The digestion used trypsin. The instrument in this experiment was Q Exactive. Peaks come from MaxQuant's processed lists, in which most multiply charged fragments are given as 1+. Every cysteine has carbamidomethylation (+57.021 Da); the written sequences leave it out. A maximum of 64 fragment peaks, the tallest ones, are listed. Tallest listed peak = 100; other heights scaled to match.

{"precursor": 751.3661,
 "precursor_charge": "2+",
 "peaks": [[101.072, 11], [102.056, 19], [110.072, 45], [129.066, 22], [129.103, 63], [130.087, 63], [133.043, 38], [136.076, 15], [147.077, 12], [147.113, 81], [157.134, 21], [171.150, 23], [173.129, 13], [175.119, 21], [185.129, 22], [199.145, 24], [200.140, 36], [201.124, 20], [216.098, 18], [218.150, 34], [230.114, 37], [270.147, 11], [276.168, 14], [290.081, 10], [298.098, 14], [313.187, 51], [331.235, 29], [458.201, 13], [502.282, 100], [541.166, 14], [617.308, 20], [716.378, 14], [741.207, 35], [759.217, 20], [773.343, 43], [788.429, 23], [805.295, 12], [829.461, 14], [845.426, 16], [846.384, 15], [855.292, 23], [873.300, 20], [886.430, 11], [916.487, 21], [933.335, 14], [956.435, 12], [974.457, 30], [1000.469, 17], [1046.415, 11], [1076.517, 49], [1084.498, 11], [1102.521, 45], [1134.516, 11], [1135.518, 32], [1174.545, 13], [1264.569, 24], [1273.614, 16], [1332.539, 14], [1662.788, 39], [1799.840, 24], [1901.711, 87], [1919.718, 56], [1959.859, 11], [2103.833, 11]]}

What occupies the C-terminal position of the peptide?
R, that is, arginine.

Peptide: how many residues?
Peptide length = 13 residues.

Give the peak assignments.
[(175.119, "y1"), (502.282, "y4"), (617.308, "y5"), (716.378, "y6"), (845.426, "y7"), (974.457, "y8"), (1102.521, "y9"), (185.129, "b2"), (1000.469, "b9"), (157.134, "a2"), (101.072, "imm(Q)"), (102.056, "imm(E)")]

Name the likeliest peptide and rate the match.
* ALSQQEEVDPVMR, firm, 99%

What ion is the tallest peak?
Ion: y4. m/z: 502.282. Corresponds to the last 4 residues (PVMR), charge 1+.